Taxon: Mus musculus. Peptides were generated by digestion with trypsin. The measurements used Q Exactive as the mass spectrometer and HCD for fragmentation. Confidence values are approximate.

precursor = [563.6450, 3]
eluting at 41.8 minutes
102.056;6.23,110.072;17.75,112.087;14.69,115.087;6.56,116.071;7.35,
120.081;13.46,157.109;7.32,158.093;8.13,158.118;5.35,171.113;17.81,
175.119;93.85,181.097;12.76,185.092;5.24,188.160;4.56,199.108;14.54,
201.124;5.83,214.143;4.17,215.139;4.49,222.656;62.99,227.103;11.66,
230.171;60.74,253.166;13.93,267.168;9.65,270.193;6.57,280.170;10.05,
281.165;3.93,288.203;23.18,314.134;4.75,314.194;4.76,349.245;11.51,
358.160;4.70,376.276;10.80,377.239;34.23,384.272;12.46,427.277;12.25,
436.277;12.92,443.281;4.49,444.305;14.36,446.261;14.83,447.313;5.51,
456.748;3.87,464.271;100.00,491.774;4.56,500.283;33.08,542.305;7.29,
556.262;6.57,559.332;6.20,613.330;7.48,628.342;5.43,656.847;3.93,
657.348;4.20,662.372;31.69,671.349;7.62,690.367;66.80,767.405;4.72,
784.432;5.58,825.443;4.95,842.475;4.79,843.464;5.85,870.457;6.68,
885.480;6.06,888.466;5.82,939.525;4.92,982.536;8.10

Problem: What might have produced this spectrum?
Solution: (tmt)-FSPEPTLEDIRR
Probability correct: 99%

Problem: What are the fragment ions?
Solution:
mz,ion
464.27,b2
175.12,y1
690.37,b4
222.66,y3++
230.17,whole tag
377.24,b1
500.28,y8++
662.37,a4
171.11,int. PT-CO
446.26,b2-H2O
112.09,Imm-R-NH3
199.11,int. PT
444.31,y3
120.08,Imm-F
436.28,a2
181.10,int. PT-H2O
427.28,y3-NH3
227.10,int. PE
349.25,a1
280.17,y4++
158.09,y1-NH3
982.54,y8-NH3
671.35,y5-NH3
613.33,y10++
157.11,y1-H2O
542.31,y4-NH3
870.46,b6-H2O
270.19,int. IR
556.26,int. PTLED
102.06,Imm-E
559.33,y4
885.48,y7-NH3
888.47,b6
784.43,y6-NH3
185.09,int. SP
314.19,y2-NH3
314.13,int. SPE
358.16,int. LED
491.77,y8-NH3++
215.14,int. TL
657.35,y11++ 13C
214.14,y3-NH3++
656.85,y11++

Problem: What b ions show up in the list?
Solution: b1, b2, b4 and b6.